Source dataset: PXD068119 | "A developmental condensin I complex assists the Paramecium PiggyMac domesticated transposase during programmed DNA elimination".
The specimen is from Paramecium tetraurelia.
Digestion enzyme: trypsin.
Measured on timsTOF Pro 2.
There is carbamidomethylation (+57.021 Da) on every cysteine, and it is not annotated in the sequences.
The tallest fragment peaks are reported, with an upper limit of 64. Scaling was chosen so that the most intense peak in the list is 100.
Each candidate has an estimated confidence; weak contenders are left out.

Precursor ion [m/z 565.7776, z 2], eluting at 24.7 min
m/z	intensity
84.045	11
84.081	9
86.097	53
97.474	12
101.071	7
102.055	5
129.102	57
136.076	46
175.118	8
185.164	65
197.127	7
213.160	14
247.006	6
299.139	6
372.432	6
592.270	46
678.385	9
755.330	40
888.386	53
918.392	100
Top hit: LVYYSSENR - 0.99
Calculated monoisotopic mass: 1129.5404 Da | Matched intensity: 69% | Cleavages seen: 4 of 8 | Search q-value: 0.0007
Peak annotations: [(84.045, "immonium E-H2O"), (86.097, "immonium L/I"), (102.055, "immonium E"), (136.076, "immonium Y"), (175.118, "y1"), (185.164, "a2"), (213.160, "b2"), (592.270, "y5"), (755.330, "y6"), (918.392, "y7")]